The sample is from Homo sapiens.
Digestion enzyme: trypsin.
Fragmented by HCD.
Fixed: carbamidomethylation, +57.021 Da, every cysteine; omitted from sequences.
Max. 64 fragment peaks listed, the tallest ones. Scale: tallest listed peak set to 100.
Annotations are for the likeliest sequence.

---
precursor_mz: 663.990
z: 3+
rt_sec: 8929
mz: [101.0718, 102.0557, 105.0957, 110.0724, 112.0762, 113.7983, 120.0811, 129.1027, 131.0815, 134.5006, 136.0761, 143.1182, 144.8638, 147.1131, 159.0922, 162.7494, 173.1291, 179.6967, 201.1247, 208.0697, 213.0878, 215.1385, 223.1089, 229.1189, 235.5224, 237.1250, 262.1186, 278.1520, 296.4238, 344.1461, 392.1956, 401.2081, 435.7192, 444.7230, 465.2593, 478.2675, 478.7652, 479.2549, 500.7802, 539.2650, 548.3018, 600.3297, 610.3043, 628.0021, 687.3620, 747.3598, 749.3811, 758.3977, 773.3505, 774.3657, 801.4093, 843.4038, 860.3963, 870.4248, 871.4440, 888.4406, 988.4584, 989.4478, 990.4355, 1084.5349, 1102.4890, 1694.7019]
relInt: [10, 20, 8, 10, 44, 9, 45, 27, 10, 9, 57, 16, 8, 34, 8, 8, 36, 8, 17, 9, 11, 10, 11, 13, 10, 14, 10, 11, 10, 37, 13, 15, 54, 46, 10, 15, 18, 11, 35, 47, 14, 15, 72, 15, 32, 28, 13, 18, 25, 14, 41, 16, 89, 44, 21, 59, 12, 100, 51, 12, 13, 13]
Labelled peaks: y1 +K 147.1131; y2 +M 278.1520; y3 +N 392.1956; y4 +F 539.2650; y5 +A 610.3043; y7 +SY 860.3963; y8 +E 989.4478; b6 687.3620; b7 +N 801.4093; b7^2+ 401.2081; b8 +S 888.4406; b8^2+ 444.7230; y1-H2O 129.1027; b8-H2O 870.4248; b8-H2O^2+ 435.7192; internal-SL-CO 173.1291; internal-SL 201.1247; internal-FN 262.1186; immonium E 102.0557; immonium F 120.0811; immonium Y 136.0761
Putative peptide: [Acetyl]-DKVSSKNSLESYAFNMK (0.90); else DKVSSK[Acetyl]NSLESYAFNMK (0.05)
Molecular formula: C86H136N22O30S